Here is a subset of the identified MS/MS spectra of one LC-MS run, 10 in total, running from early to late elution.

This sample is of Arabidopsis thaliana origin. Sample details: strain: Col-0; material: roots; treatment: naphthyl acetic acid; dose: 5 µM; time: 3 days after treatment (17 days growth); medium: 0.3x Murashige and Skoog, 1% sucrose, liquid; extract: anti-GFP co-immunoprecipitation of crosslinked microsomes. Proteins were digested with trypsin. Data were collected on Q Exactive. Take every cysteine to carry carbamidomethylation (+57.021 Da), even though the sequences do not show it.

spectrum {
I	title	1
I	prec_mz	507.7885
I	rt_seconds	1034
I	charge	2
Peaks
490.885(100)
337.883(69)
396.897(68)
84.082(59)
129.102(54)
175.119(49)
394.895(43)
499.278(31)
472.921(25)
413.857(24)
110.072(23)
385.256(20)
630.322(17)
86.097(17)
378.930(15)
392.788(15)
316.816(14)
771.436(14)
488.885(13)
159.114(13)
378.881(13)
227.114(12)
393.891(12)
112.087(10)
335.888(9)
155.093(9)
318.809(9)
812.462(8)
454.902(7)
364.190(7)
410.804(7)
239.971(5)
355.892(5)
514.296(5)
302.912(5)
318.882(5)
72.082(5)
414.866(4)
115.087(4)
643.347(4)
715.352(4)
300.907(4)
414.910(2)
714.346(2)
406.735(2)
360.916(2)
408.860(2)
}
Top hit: SRKEEPIR, probability 99%
Calculated monoisotopic mass: 1013.5618 Da; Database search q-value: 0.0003; Observed mass: 1013.562 Da
Assigned peaks: Imm-K-NH3 = 84.082, Imm-L/I = 86.097, Imm-R-NH3 = 112.087, y1 = 175.119, b2-NH3 = 227.114, b6++ = 364.190, y3 = 385.256, p-NH3++ = 499.278, y4 = 514.296, b5 = 630.322, y5 = 643.347, y6 = 771.436

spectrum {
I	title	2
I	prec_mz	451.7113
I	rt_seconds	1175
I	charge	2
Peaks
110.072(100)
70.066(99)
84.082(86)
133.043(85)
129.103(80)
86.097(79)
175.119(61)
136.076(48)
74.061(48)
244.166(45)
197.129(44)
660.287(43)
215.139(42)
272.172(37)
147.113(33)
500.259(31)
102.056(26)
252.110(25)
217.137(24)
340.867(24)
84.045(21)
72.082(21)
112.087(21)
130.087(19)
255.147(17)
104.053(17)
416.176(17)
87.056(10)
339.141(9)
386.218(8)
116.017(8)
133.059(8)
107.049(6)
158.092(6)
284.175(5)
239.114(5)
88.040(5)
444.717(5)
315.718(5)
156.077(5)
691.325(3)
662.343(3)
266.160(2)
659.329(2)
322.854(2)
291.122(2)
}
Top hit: ELCNNPR, probability 98%
Calculated monoisotopic mass: 901.4076 Da; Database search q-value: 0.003; Observed mass: 901.408 Da
Assigned peaks: Imm-P = 70.066, Imm-E-H2O = 84.045, Imm-L/I = 86.097, Imm-N = 87.056, a1 = 102.056, Imm-R-NH3 = 112.087, Imm-C(cam) = 133.043, y1-NH3 = 158.092, y1 = 175.119, a2 = 215.139, y2-NH3 = 255.147, y2 = 272.172, y3 = 386.218, y4 = 500.259, y5 = 660.287

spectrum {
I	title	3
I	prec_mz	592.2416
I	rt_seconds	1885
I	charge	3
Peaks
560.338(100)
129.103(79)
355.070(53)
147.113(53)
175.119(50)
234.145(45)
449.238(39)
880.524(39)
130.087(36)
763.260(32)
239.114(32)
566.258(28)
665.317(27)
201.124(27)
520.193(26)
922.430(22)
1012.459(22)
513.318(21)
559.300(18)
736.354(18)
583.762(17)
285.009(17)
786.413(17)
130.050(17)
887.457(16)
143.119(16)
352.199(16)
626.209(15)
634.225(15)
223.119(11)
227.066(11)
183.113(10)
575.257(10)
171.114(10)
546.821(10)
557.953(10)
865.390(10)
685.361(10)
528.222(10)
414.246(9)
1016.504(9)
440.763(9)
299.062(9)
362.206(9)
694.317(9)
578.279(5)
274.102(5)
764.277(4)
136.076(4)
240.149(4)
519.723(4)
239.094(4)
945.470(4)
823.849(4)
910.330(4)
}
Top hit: (ac)-SDDEHHFEASESGASK, probability 99%
Calculated monoisotopic mass: 1773.7078 Da; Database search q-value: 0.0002; Observed mass: 1773.703 Da
Assigned peaks: y1-H2O = 129.103, b1 = 130.050, y1-NH3 = 130.087, y1 = 147.113, b2-H2O = 227.066, y2 = 234.145, int(ESG) = 274.102, y4 = 362.206, y5 = 449.238, b8++ = 520.193, y11-H2O++ = 566.258, y11++ = 575.257, y6 = 578.279, b5 = 626.209, y7 = 665.317, y8 = 736.354, b6 = 763.260, y9 = 865.390, b7 = 910.330, y10 = 1012.459

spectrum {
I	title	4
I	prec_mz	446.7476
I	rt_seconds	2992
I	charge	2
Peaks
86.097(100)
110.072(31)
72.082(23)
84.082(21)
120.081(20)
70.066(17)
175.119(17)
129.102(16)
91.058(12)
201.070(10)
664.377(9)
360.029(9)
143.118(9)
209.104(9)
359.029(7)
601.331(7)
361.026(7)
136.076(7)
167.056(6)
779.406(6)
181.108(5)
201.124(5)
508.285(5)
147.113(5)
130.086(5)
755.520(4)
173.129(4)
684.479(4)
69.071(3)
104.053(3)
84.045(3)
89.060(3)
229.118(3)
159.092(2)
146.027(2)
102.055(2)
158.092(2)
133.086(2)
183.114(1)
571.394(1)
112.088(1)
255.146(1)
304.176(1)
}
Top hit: IDGVSFVR, probability 98%
Calculated monoisotopic mass: 891.4814 Da; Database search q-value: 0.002; Observed mass: 891.481 Da
Assigned peaks: Imm-V = 72.082, Imm-L/I = 86.097, Imm-R-NH3 = 112.088, Imm-F = 120.081, y1-NH3 = 158.092, y1 = 175.119, a2 = 201.124, b2 = 229.118, y5++ = 304.176, y4 = 508.285, y6 = 664.377, y7 = 779.406

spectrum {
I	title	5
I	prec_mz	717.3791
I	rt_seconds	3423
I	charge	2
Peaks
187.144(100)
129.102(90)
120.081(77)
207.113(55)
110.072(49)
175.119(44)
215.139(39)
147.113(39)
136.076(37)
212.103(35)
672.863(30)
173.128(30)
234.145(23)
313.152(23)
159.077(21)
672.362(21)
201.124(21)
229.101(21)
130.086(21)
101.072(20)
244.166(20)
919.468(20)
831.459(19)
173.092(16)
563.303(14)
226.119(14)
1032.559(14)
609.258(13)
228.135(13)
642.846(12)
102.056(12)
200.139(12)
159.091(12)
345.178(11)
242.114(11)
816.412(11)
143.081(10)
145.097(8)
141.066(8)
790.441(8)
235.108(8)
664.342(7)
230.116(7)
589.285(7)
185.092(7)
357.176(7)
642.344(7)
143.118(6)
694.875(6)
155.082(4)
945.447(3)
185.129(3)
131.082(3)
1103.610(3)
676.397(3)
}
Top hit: ASATALENLSLESK, probability 99%
Calculated monoisotopic mass: 1432.7409 Da; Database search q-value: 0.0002; Observed mass: 1432.744 Da
Assigned peaks: Imm-E = 102.056, y1-H2O = 129.102, y1-NH3 = 130.086, a2 = 131.082, b2-H2O = 141.066, y1 = 147.113, b2 = 159.077, b3-H2O = 212.103, b3 = 230.116, y2 = 234.145, b4-H2O = 313.152, y3-H2O = 345.178, int(LEN) = 357.176, y5 = 563.303, y13-H2O++ = 672.863, y6 = 676.397, y7 = 790.441, y8 = 919.468, y9 = 1032.559, y10 = 1103.610

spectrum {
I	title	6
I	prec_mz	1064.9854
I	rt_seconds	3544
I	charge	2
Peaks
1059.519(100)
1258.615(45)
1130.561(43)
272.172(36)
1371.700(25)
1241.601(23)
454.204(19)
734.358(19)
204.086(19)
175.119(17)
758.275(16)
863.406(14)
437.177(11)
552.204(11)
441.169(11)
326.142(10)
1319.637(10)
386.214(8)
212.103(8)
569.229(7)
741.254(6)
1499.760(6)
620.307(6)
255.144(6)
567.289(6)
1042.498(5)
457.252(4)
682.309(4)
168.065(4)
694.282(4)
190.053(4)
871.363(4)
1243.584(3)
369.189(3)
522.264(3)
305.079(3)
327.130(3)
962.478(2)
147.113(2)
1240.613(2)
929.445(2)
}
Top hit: (ac)-M(ox)DPNNQIQAPVENYANPR, probability 99%
Calculated monoisotopic mass: 2127.9644 Da; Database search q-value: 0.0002; Observed mass: 2127.956 Da
Assigned peaks: y1 = 175.119, b1 = 190.053, int(PN) = 212.103, y2-NH3 = 255.144, y2 = 272.172, b2 = 305.079, int(DPN) = 327.130, y3-NH3 = 369.189, y3 = 386.214, int(DPNN) = 441.169, int(PNNQ) = 454.204, y4 = 457.252, int(PNNQI) = 567.289, y5 = 620.307, b6-CH4SO = 694.282, y6 = 734.358, b6-NH3 = 741.254, b6 = 758.275, y7 = 863.406, b7 = 871.363, y8 = 962.478, y9-NH3 = 1042.498, y9 = 1059.519, y10 = 1130.561, y11-H2O = 1240.613, y11-NH3 = 1241.601, y11 = 1258.615, y12 = 1371.700, y13 = 1499.760

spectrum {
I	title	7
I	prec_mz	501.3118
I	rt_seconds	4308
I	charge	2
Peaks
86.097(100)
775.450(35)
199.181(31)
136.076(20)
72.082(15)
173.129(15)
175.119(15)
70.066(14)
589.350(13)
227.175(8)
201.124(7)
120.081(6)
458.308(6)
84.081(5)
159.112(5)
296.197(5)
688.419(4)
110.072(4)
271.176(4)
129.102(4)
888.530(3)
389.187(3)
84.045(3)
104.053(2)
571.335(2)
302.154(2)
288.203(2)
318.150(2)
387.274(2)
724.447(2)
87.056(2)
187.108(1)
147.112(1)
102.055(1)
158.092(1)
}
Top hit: LLSVMAVIR, probability 99%
Calculated monoisotopic mass: 1000.6103 Da; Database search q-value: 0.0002; Observed mass: 1000.609 Da
Assigned peaks: Imm-V = 72.082, Imm-L/I = 86.097, Imm-M = 104.053, y1-NH3 = 158.092, int(SV-CO) = 159.112, int(LS-CO) = 173.129, y1 = 175.119, int(SV) = 187.108, a2 = 199.181, int(LS) = 201.124, b2 = 227.175, y2-NH3 = 271.176, y2 = 288.203, b3-H2O = 296.197, int(VMA) = 302.154, int(SVM) = 318.150, y3 = 387.274, int(SVMA) = 389.187, y4 = 458.308, y5 = 589.350, y6 = 688.419, y7 = 775.450, y8 = 888.530

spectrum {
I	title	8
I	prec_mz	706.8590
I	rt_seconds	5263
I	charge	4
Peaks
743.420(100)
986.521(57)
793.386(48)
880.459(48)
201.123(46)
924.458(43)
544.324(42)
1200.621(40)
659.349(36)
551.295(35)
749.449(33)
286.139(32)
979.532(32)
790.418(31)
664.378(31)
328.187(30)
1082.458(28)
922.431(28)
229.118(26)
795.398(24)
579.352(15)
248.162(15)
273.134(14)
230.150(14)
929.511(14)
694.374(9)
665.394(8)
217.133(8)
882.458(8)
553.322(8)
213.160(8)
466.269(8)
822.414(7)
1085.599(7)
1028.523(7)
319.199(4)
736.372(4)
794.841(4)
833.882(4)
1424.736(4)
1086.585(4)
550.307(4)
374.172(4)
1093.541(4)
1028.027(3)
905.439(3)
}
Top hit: LGIDLEEGACKDVSETKVWDLFATK, probability 90%
Calculated monoisotopic mass: 2823.4001 Da; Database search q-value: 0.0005; Observed mass: 2823.407 Da
Assigned peaks: y2-H2O = 230.150, y2 = 248.162, y3 = 319.199, y4 = 466.269, y5 = 579.352, y6 = 694.374, y7 = 880.459, y8 = 979.532, y18++ = 1028.027, y18++ 13C = 1028.523, y12 = 1424.736

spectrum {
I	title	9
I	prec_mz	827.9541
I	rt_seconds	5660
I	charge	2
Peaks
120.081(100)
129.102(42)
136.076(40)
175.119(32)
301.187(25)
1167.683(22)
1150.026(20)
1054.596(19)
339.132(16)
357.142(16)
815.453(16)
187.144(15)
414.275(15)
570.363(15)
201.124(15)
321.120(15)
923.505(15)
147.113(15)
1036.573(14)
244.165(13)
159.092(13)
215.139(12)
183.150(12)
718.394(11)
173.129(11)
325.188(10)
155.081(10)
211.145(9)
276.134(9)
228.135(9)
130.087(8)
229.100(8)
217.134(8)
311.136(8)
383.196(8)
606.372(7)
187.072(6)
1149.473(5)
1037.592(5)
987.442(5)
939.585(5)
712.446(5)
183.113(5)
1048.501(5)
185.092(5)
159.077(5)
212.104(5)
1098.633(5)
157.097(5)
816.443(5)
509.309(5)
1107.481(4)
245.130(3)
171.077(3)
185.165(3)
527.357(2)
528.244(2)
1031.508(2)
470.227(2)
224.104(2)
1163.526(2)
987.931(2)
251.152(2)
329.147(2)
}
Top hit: EGTSILDNLNALLGPK, probability 99%
Calculated monoisotopic mass: 1653.8938 Da; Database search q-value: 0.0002; Observed mass: 1653.894 Da
Assigned peaks: y1-H2O = 129.102, y1-NH3 = 130.087, y1 = 147.113, a2 = 159.077, b2 = 187.072, y2 = 244.165, y3 = 301.187, b4-H2O = 357.142, y4 = 414.275, b5-H2O = 470.227, y5 = 527.357, y7 = 712.446, y10-H2O = 1036.573, y10 = 1054.596, y11 = 1167.683

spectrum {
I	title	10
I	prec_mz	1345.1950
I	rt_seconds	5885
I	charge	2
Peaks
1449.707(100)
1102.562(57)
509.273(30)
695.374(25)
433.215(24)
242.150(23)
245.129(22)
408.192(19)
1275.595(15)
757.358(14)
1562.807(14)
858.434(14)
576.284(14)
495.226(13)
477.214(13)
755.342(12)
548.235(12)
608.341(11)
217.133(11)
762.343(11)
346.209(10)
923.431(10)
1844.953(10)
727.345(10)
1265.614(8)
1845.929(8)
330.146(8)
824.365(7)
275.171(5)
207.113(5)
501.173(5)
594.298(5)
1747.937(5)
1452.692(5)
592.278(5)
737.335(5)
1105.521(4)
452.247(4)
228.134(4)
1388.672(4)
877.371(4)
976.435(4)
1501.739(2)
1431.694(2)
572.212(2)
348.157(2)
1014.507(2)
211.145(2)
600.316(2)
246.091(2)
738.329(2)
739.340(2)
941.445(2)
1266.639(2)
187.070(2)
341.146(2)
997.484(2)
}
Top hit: GAIINMGSGAAALIPSYPFYSVYAGAK, probability 99%
Calculated monoisotopic mass: 2688.3622 Da; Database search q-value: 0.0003; Observed mass: 2688.375 Da
Assigned peaks: int(IP) = 211.145, int(PF-CO) = 217.133, int(IN) = 228.134, b3 = 242.150, int(PF) = 245.129, int(NM) = 246.091, y3 = 275.171, int(PSY-H2O) = 330.146, y4 = 346.209, int(PSY) = 348.157, int(YPF) = 408.192, b5-NH3 = 452.247, int(SYPF) = 495.226, y5 = 509.273, int(PSYPF) = 592.278, b6 = 600.316, y6 = 608.341, y7 = 695.374, b8-NH3 = 727.345, int(PSYPFY) = 755.342, int(PFYSVY) = 757.358, y8 = 858.434, b12-NH3 = 997.484, b12 = 1014.507, y10 = 1102.562, y11 = 1265.614, y13-H2O = 1431.694, y13 = 1449.707, y14 = 1562.807